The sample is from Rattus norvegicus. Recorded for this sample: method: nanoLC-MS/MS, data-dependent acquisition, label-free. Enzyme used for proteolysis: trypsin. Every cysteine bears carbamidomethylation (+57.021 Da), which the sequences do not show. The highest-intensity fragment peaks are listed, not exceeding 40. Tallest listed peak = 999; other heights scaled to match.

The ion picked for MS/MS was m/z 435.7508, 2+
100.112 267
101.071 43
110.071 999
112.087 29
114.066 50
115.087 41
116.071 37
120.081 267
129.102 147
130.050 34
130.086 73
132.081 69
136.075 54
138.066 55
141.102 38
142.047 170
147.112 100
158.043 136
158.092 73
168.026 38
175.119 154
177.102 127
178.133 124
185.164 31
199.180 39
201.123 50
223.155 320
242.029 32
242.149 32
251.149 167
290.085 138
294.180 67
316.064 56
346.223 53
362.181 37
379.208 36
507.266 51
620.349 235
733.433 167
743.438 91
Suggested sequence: HLLQGFR - very high, 99%
Formula: C40H63N13O9
Calculated monoisotopic mass: 869.4872 Da
Explained intensity: 56%
Protein match: Alpha-2-HS-glycoprotein (Ahsg, P24090)
Order not shown by the fragments: G5-F6
Peak identities: 110.07 [imm(H)], 223.16 [a2], 120.08 [imm(F)], 620.35 [y5], 733.43 [y6], 251.15 [b2], 175.12 [y1], 158.09 [y1-NH3], 346.22 [b3-H2O], 507.27 [y4], 101.07 [imm(Q)], 362.18 [y3-NH3], 379.21 [y3], 242.15 [internal LQ], 112.09 [imm(R-NH3)]